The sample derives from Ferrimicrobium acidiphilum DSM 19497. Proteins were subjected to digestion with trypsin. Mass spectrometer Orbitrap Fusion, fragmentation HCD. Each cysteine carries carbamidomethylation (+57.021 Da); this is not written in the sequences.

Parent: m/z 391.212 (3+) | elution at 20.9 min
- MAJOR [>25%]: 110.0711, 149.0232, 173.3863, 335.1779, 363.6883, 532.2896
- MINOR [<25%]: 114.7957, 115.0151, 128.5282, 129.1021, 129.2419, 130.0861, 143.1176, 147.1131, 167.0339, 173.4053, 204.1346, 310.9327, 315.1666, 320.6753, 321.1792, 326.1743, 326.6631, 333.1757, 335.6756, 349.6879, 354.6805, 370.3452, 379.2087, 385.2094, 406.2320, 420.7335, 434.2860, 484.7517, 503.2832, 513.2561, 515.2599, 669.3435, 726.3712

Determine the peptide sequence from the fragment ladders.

Charge 3+ and m/z 391.212 put the neutral mass of the precursor at 1170.614 Da.

y series, read from the C-terminus, starting from water plus a proton (19.018):
y1 147.1131: +128.0953 = K
y2 204.1346: +57.0215 = G
y3 333.1757: +129.0411 = E
y5 503.2832: +170.1075 = a gap that may be A + V, or G + L/I (this step gives no order)
Intact peptide (MH+) less the final y ion: 668.34 = a stretch that the mass alone does not identify

b series, read from the N-terminus, beginning at a proton (1.007):
b? 532.2896: +531.2823 = a stretch that the mass alone does not identify
b? 669.3435: +137.0539 = H
b? 726.3712: +57.0277 = G

Between the cleavages of b 726.3712 and y 333.1757, by the precursor mass: 113.08 = L/I

What the steps support is <gap 531.2823>HGLEGK; they leave the rest open. L = Leu or Ile.

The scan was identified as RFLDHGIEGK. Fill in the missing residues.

531.2823 = RFLD (calculated 531.281)
The peptide's calculated mass is 1170.615 Da.

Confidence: confident, 99%
Explained peaks:
m/z 110.0711: immonium H
m/z 129.1021: y(1)-H2O
m/z 130.0861: y(1)-NH3
m/z 147.1131: y(1)
m/z 204.1346: y(2)
m/z 315.1666: y(3)-H2O
m/z 320.6753: y(6)++
m/z 326.1743: b(5)-H2O++
m/z 326.6631: b(5)-NH3++
m/z 333.1757: y(3)
m/z 335.1779: b(5)++
m/z 354.6805: b(6)-H2O++
m/z 363.6883: b(6)++
m/z 385.2094: parent-H2O+++
m/z 484.7517: b(8)++
m/z 503.2832: y(5)
m/z 515.2599: b(4)-NH3
m/z 532.2896: b(4)
m/z 669.3435: b(5)
m/z 726.3712: b(6)